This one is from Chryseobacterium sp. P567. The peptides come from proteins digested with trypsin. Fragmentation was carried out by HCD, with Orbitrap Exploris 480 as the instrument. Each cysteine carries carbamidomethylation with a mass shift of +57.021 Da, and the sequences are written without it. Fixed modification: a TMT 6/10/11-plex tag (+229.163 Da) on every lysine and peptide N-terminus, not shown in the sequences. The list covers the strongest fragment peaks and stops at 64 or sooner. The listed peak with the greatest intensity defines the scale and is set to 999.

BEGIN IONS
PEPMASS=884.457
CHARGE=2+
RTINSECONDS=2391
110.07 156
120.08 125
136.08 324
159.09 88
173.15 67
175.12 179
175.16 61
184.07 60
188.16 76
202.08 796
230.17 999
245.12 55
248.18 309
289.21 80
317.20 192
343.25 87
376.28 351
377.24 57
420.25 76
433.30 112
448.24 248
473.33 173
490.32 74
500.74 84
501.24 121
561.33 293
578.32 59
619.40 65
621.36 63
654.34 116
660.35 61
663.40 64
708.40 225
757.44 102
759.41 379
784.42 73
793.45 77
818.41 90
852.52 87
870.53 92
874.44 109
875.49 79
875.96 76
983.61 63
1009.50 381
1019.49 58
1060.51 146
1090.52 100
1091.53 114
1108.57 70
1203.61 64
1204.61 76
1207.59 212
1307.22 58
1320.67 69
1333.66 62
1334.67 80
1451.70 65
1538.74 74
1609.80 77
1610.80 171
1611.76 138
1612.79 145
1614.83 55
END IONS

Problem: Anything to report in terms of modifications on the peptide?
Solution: No, none.

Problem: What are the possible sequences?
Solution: SMLFWDVNNGISR - confident

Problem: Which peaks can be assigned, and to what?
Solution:
mz,ion
120.08,imm. F
159.09,imm. W
175.12,y1
230.17,tag ion
245.12,y2-NH3
289.21,a1
317.20,b1
420.25,a2
448.24,b2
561.33,b3
660.35,y6
708.40,b4
759.41,y7
874.44,y8
1009.50,b6
1060.51,y9
1108.57,b7
1207.59,y10
1320.67,y11
1451.70,y12

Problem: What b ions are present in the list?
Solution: b1, b2, b3, b4, b6 and b7.

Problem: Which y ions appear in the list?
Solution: y1, y6, y7, y8, y9, y10, y11 and y12.

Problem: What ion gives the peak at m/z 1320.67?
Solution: That peak, m/z 1320.67, is y11: the last 11 residues (LFWDVNNGISR), charge 1+.